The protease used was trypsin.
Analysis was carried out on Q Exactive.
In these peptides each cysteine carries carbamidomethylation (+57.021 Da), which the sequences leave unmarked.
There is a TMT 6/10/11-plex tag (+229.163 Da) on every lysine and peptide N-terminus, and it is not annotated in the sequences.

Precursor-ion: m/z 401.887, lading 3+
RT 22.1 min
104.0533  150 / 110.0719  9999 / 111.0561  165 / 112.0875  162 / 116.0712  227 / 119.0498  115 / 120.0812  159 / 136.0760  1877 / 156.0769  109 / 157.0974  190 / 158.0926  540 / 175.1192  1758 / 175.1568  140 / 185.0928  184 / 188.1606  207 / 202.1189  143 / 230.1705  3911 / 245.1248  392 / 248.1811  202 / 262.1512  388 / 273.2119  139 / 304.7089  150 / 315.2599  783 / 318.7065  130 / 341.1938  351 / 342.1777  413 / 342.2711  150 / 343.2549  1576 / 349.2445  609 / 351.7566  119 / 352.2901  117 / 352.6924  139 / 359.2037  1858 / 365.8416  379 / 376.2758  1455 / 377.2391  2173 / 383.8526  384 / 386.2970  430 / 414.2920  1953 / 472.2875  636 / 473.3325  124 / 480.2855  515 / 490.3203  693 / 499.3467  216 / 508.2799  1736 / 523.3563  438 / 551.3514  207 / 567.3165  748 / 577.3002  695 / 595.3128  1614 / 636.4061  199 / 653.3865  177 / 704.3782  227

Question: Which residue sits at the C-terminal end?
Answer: R, arginine.

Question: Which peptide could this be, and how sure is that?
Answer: FMSHLPSR
Reliability: confident, 99%
Lower-ranked matches: none

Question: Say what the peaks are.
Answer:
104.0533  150 [M immonium] / 110.0719  9999 [H immonium] / 111.0561  165 [unassigned] / 112.0875  162 [R-NH3 immonium] / 116.0712  227 [unassigned] / 119.0498  115 [unassigned] / 120.0812  159 [F immonium] / 136.0760  1877 [unassigned] / 156.0769  109 [unassigned] / 157.0974  190 [internal-PS-CO] / 158.0926  540 [y1-NH3] / 175.1192  1758 [y1] / 175.1568  140 [unassigned] / 185.0928  184 [internal-PS] / 188.1606  207 [unassigned] / 202.1189  143 [unassigned] / 230.1705  3911 [whole tag] / 245.1248  392 [y2-NH3] / 248.1811  202 [unassigned] / 262.1512  388 [y2] / 273.2119  139 [unassigned] / 304.7089  150 [unassigned] / 315.2599  783 [unassigned] / 318.7065  130 [unassigned] / 341.1938  351 [y3-H2O] / 342.1777  413 [y3-NH3] / 342.2711  150 [unassigned] / 343.2549  1576 [unassigned] / 349.2445  609 [a1] / 351.7566  119 [unassigned] / 352.2901  117 [unassigned] / 352.6924  139 [unassigned] / 359.2037  1858 [y3] / 365.8416  379 [unassigned] / 376.2758  1455 [unassigned] / 377.2391  2173 [b1] / 383.8526  384 [unassigned] / 386.2970  430 [unassigned] / 414.2920  1953 [unassigned] / 472.2875  636 [y4] / 473.3325  124 [unassigned] / 480.2855  515 [a2] / 490.3203  693 [unassigned] / 499.3467  216 [unassigned] / 508.2799  1736 [b2] / 523.3563  438 [unassigned] / 551.3514  207 [unassigned] / 567.3165  748 [a3] / 577.3002  695 [b3-H2O] / 595.3128  1614 [b3] / 636.4061  199 [unassigned] / 653.3865  177 [unassigned] / 704.3782  227 [unassigned]